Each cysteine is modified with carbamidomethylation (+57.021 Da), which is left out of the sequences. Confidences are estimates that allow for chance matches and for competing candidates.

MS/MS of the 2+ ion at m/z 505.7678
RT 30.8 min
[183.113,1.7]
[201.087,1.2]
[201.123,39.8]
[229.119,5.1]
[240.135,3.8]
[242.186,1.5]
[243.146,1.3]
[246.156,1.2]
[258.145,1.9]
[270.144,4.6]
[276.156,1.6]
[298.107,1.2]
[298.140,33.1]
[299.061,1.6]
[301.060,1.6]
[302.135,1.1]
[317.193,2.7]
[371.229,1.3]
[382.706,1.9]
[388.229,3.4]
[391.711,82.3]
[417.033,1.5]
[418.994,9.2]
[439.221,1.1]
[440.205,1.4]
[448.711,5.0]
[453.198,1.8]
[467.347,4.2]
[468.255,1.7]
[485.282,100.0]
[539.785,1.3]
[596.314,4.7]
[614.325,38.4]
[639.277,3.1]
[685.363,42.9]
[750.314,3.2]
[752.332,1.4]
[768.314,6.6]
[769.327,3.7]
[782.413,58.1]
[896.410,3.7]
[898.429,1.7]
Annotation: 485.282 = y5 | 391.711 = y8++ | 782.413 = y8 | 685.363 = y7 | 201.123 = a2 | 614.325 = y6 | 298.140 = PAE internal | 229.119 = b2 | 596.314 = y6-H2O | 240.135 = PAA internal | 388.229 = y4 | 317.193 = y3 | 382.706 = y8-H2O++ | 468.255 = y5-NH3 | 243.146 = y5++ | 246.156 = y2 | 201.087 = AE internal
Rank 1: DLPAEPAAAR
Match confidence: 99%
Modified residues: none
Chemical formula: C43H71N13O15
Calculated monoisotopic mass: 1009.5193 Da
Error: +1.8 ppm
Matched intensity: 86%
Cleavages seen: 7 of 9
Species: Homo sapiens
Residues whose order the peaks leave open: D1-L2, A9-R10

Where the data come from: This sample is of Homo sapiens origin. Recorded for this sample: material: exosomes (extracellular vesicles) from AML blasts; clinical group: acute myeloid leukemia; method: LC-MS/MS, Q Exactive. The digest was prepared with trypsin. For these spectra the fragmentation method was HCD.